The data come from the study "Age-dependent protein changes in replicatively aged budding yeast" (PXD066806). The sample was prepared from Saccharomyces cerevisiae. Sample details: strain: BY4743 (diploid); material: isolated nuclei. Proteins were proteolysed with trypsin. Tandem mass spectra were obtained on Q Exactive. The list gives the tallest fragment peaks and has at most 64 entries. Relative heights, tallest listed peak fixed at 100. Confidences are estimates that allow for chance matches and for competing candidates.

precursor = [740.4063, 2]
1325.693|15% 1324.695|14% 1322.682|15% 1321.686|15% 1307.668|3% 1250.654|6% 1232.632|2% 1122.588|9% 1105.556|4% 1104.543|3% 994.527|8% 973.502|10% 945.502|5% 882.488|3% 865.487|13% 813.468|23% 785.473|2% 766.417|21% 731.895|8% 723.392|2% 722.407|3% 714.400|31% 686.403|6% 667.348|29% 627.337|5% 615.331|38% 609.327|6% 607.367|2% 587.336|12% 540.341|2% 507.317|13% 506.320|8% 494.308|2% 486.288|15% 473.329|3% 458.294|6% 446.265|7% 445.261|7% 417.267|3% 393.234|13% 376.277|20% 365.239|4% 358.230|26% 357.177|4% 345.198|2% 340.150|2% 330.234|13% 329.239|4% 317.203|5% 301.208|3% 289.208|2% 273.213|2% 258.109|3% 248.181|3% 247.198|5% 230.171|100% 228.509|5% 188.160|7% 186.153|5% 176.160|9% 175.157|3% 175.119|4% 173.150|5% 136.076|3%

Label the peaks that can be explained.
y1 (376.28) | y2 (507.32) | y3 (667.35) | y4 (766.42) | y5 (865.49) | y6 (994.53) | y7 (1122.59) | b1 (358.23) | b2 (486.29) | b3 (615.33) | b4 (714.40) | b5 (813.47) | b6 (973.50) | b7 (1104.54) | y7-NH3 (1105.56) | a1 (330.23) | a2 (458.29) | a3 (587.34) | a4 (686.40) | a5 (785.47) | a6 (945.50) | precursor-NH3^2 (731.90) | internal QE (258.11) | internal QEV (357.18) | cleaved tag (230.17)

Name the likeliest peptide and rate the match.
(tmt)-QQEVVC(cam)MK(tmt)
Certainty: 99%
Next best: none in contention

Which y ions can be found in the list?
y1, y2, y3, y4, y5, y6 and y7.

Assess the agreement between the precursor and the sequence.
Using the theoretical m/z of 740.4068, one obtains an error of -0.7 ppm.

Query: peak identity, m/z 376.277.
The identity of the m/z 376.277 peak is y1: the last residue (K), charge 1+.

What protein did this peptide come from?
Dolichyl-phosphate-mannose--protein mannosyltransferase 2 (PMT2, P31382), residues 506 to 513.